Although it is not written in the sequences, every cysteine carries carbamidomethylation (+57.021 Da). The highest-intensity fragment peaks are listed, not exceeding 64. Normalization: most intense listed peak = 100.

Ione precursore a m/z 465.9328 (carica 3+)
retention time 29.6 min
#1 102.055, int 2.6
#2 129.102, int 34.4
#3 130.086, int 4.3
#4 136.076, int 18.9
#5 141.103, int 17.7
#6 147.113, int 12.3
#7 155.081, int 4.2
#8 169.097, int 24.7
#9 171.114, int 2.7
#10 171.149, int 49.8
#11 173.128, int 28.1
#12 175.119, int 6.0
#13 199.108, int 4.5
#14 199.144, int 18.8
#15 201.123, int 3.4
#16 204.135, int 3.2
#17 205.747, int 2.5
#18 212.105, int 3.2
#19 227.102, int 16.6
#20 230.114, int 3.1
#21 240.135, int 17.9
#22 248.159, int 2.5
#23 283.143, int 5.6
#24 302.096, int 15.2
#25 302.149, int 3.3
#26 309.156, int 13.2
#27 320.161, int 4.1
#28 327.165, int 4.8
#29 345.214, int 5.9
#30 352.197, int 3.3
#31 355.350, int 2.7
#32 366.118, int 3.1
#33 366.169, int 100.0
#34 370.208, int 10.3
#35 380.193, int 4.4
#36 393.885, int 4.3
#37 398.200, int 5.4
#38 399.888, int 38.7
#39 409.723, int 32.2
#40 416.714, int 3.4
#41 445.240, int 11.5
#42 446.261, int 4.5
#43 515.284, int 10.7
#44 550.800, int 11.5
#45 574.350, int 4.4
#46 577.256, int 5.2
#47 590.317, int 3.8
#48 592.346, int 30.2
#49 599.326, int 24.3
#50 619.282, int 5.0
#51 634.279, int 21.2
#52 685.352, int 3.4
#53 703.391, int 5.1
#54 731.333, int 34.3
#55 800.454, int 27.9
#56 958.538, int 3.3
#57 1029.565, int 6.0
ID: VVPAASAPEKTPTK, 99%
Molecular formula: C62H106N16O20
Monoisotopic mass: 1394.7769 Da
Precursor error: -0.3 ppm
Explained intensity: 41%
Backbone bonds with an ion: 11 of 13
Source protein: Preprotein translocase subunit YajC (BSQ49_03580, A0A3Q8C913)
Organism: Liquorilactobacillus hordei
Neutral mass: 1394.777 Da
Peak labels: 102.055 imm(E); 129.102 y1-H2O; 130.086 y1-NH3; 147.113 y1; 171.149 a2; 199.144 b2; 212.105 internal AAS-H2O; 230.114 internal AAS; 240.135 internal PAA; 248.159 y2; 327.165 internal PAAS; 345.214 y3; 352.197 y6^2; 398.200 internal PAASA; 399.888 y12^3; 446.261 y4; 515.284 y10^2; 550.800 y11^2; 574.350 y5; 590.317 y12-H2O^2; 599.326 y12^2; 703.391 y6; 800.454 y7; 958.538 y9; 1029.565 y10

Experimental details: Sample conditions: organism: Liquorilactobacillus hordei; strain: TMW 1.1822; material: whole culture cells; treatment: none (single culture); time: 10 hour; medium: water kefir medium. The digest was prepared with trypsin. Instrument and fragmentation method: Q Exactive HF, HCD.